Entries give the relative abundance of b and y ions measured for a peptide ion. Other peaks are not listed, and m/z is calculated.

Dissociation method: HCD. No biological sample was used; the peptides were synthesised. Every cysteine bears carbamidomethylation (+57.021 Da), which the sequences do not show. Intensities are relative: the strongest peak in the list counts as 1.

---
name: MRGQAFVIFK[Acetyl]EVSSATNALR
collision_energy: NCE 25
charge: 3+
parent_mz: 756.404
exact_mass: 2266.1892
masses: [1364.717,1349.703,1220.661,1217.648,1068.582,1050.555,1047.543,990.504,918.500,903.487,819.432,790.403,768.406,739.404,732.400,724.890,691.334,682.862,675.355,645.368,610.834,609.328,574.331,544.266,524.275,473.283,452.247,395.705,359.240,288.203,175.119]
heights: [0.06,0.11,0.08,0.13,0.19,0.24,0.39,0.06,0.45,0.50,1.00,0.33,0.13,0.07,0.48,0.12,0.15,0.10,0.36,0.34,0.25,0.09,0.29,0.05,0.02,0.09,0.07,0.06,0.08,0.07,0.08]
label: ["y12","b11","b10","y11","y19++","b9","y10","b18++","y9","b8","y8","b7","b13++","y13++","y7","b12++","b6","y12++","b11++","y6","b10++","y11++","y5","b5","y10++","y4","b8++","b7++","y3","y2","y1"]

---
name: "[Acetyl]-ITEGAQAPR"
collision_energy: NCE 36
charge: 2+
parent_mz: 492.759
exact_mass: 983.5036
masses: [829.416,728.369,599.326,542.305,471.267,443.214,386.192,343.209,272.172,257.150,175.119]
heights: [0.20,0.25,1.00,0.15,0.19,0.06,0.03,0.18,0.19,0.07,0.20]
label: ["y8","y7","y6","y5","y4","b4","b3","y3","y2","b2","y1"]

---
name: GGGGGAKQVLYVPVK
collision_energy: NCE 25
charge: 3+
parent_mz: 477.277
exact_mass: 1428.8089
masses: [988.521,945.577,825.458,817.518,718.450,712.374,686.901,658.390,629.880,613.305,605.366,601.369,572.858,537.340,494.764,485.247,442.302,413.233,409.263,359.729,357.152,356.690,343.234,307.156,303.186,286.115,246.181,229.093,221.655,172.072,147.113,115.050]
heights: [0.02,0.02,0.07,0.08,0.42,0.49,0.01,0.47,0.19,0.46,0.96,0.10,0.03,0.03,0.02,0.12,0.27,0.05,0.01,0.10,0.06,0.12,1.00,0.18,0.05,0.02,0.03,0.04,0.01,0.07,0.10,0.19]
label: ["b11","y8","b10","y7","y6","b9","y14++","y13++","y12++","b8","y5","y11++","y10++","y9++","b11++","b7","y4","b10++","y7++","y6++","b6","b9++","y3","b8++","y5++","b5","y2","b4","y4++","b3","y1","b2"]

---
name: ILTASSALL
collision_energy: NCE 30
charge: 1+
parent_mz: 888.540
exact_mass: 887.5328
masses: [757.445,662.372,644.361,573.324,490.287,486.292,399.260,328.223,316.223,245.186,227.175]
heights: [0.27,0.06,1.00,0.23,0.06,0.27,0.33,0.67,0.06,0.33,0.79]
label: ["b8","y7","b7","b6","y5","b5","b4","b3","y3","y2","b2"]

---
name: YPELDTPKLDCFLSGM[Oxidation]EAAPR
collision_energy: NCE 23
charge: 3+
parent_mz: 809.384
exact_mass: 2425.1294
masses: [1132.040,1094.530,1083.514,1077.990,1042.471,1018.993,962.451,947.461,904.937,854.413,840.403,834.377,796.887,747.345,740.345,719.325,690.324,618.277,586.795,543.289,503.250,474.234,417.692,414.246,390.166,343.209,272.172,261.123]
heights: [0.06,0.06,0.44,0.06,0.06,0.25,0.31,0.31,0.19,0.19,0.12,1.00,0.31,0.44,0.19,0.19,0.06,0.12,0.06,0.12,0.12,0.12,0.12,0.12,0.19,0.19,0.25,0.19]
label: ["y20++","y10","y19++","b19++","b18++","y18++","y17++","y9","y16++","y15++","b14++","y8","b13++","y7","b12++","b6","y6","b5","b10++","y5","b4","y9++","y8++","y4","b3","y3","y2","b2"]

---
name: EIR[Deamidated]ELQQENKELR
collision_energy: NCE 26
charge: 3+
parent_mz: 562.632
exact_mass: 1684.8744
masses: [916.485,788.426,770.404,722.381,659.383,643.839,635.325,579.317,522.775,514.256,458.746,449.735,417.246,400.219,394.717,385.706,330.195,288.203,273.174,243.134,175.119]
heights: [0.02,0.02,0.01,0.23,0.02,1.00,0.14,0.77,0.42,0.18,0.16,0.04,0.03,0.01,0.03,0.02,0.03,0.08,0.01,0.06,0.01]
label: ["y7","y6","b6","y11++","y5","y10++","b10++","y9++","y8++","b8++","y7++","b7++","y3","b3","y6++","b6++","y5++","y2","y4++","b2","y1"]

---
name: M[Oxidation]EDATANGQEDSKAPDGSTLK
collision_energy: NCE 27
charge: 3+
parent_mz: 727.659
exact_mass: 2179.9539
masses: [1247.611,1178.427,1118.569,1017.467,1003.542,952.945,916.510,895.432,859.913,838.839,809.389,788.415,773.871,749.277,732.799,717.378,716.849,688.339,635.234,624.309,620.325,564.197,559.788,505.298,502.275,463.149,458.759,392.112,361.245,359.193,277.085,260.197,147.113]
heights: [0.04,0.01,0.04,0.19,0.07,1.00,0.03,0.60,0.81,0.01,0.69,0.21,0.41,0.03,0.03,0.47,0.26,0.03,0.03,0.06,0.01,0.07,0.04,0.18,0.10,0.18,0.03,0.34,0.03,0.01,0.41,0.03,0.06]
label: ["y12","b11","y11","y20++","y10","y19++","y9","y18++","y17++","b16++","y16++","y8","y15++","b7","b14++","y7","y14++","y13++","b6","y12++","y6","b5","y11++","y5","y10++","b4","y9++","b3","y3","y7++","b2","y2","y1"]

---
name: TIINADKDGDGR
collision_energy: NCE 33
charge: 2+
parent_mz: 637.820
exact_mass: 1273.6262
masses: [1060.502,1043.500,947.418,871.452,833.375,762.338,647.311,628.330,587.297,530.755,522.254,519.216,513.303,474.212,442.266,417.191,404.189,381.672,347.167,328.223,324.159,232.140,215.139,175.119]
heights: [0.56,0.26,0.65,0.08,0.32,0.34,0.32,0.06,0.10,1.00,0.12,0.22,0.04,0.42,0.04,0.09,0.42,0.03,0.03,0.10,0.03,0.88,0.91,0.08]
label: ["y10","b10","y9","b8","y8","y7","y6","b6","y11++","y10++","b10++","y5","b5","y9++","b4","y8++","y4","y7++","y3","b3","y6++","y2","b2","y1"]

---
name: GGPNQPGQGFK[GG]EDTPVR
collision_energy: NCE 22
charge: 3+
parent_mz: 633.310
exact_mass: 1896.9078
masses: [958.495,940.427,892.440,843.913,786.892,736.337,722.863,716.357,674.336,656.307,608.279,591.786,587.315,581.796,553.285,479.751,472.288,454.204,371.240,326.146,212.103]
heights: [0.02,0.02,0.02,0.05,0.06,0.02,1.00,0.10,0.04,0.01,0.01,0.03,0.07,0.08,0.03,0.08,0.05,0.16,0.04,0.04,0.03]
label: ["y7","b10","y15++","y14++","y13++","b8","y12++","y6","y11++","b12++","b7","b11++","y5","y9++","y8++","y7++","y4","b5","y3","b4","b3"]

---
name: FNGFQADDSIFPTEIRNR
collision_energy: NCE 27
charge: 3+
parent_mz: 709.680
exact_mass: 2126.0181
masses: [1032.558,990.482,933.461,904.950,831.416,767.386,731.868,674.354,665.304,616.841,594.267,573.325,558.347,516.783,466.208,443.249,319.140,279.677,262.119,175.119]
heights: [0.02,0.16,0.84,0.22,0.79,1.00,0.48,0.30,0.08,0.37,0.01,0.03,0.02,0.08,0.03,0.09,0.26,0.03,0.31,0.09]
label: ["y8","y17++","y16++","y15++","y14++","y13++","y12++","y11++","b6","y10++","b5","y9++","y4","y8++","b4","y7++","b3","y4++","b2","y1"]

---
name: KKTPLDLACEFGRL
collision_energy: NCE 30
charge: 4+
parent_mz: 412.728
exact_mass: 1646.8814
masses: [1027.560,867.530,796.493,781.366,683.409,621.336,578.805,568.382,514.284,492.293,434.269,398.750,358.245,345.224,342.208,288.203,257.197,246.650,132.102,129.102]
heights: [0.01,0.07,0.03,0.02,0.07,0.18,0.08,0.02,0.12,0.75,0.21,0.15,0.03,1.00,0.08,0.02,0.02,0.08,0.03,0.05]
label: ["b9","b8","b7","y6","b6","y5","b10++","b5","b9++","y4","b8++","b7++","b3","y3","b6++","y2","b2","y4++","y1","b2++"]